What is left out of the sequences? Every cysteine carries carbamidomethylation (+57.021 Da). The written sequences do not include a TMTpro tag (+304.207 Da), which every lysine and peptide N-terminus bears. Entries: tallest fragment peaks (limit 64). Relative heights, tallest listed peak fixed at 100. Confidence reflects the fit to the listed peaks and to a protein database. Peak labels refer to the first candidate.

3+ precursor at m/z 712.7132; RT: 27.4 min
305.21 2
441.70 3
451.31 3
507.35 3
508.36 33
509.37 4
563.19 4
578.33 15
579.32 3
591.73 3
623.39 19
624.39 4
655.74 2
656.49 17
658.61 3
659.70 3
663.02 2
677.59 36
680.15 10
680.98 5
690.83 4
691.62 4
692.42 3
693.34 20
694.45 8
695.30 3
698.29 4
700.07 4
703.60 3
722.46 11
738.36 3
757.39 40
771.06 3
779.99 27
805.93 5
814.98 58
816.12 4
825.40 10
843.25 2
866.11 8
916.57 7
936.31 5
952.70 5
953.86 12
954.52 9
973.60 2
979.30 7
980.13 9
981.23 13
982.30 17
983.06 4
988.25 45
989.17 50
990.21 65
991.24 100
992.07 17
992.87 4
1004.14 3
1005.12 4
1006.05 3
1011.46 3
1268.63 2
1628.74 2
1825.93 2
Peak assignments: 451.31: y(1) +K; 508.36: y(2) +G; 623.39: y(3) +D; 738.36: y(4) +N(deam); 825.40: y(5) +S; 954.52: y(6) +E; 1011.46: y(7) +G; 722.46: y(8)^2+ +K; 779.99: y(9)^2+ +D; 866.11: y(11)^2+ +GD; 578.33: b(3) +TGD; 693.34: b(4) +D; 656.49: b(7)^2+ +KGE; 700.07: b(8)^2+ +S; 757.39: b(9)^2+ +N(deam); 1628.74: b(10) +D; 814.98: b(10)^2+; 771.06: y(9)-H2O^2+; 805.93: b(10)-H2O^2+; 509.37: y(2) M+1; 579.32: b(3) M+1; 624.39: y(3) M+1; 694.45: b(4) M+1
Ranked matches:
  TGDDKGESN(deam)DGK (confidence 99%)
Modified residues: deamidation on N9
Precursor mass error: +0.6 ppm
Backbone bonds with an ion: 10 of 11
From protein: Tyrosine-protein phosphatase non-receptor type 11 (PTPN11, Q06124)
Stretches of unproven order: G2-D3

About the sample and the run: Organism: Homo sapiens. Sample conditions: material: retina (macular punch inferior to fovea); mixed in multiplex: post-mortem interval 12 h and 18 h, 7 donors; fraction: high pH fraction 21% acetonitrile. For digestion, trypsin was used. MS/MS on Orbitrap Eclipse, fragmentation by CID. The fragment scans are low resolution (about ±0.5 m/z).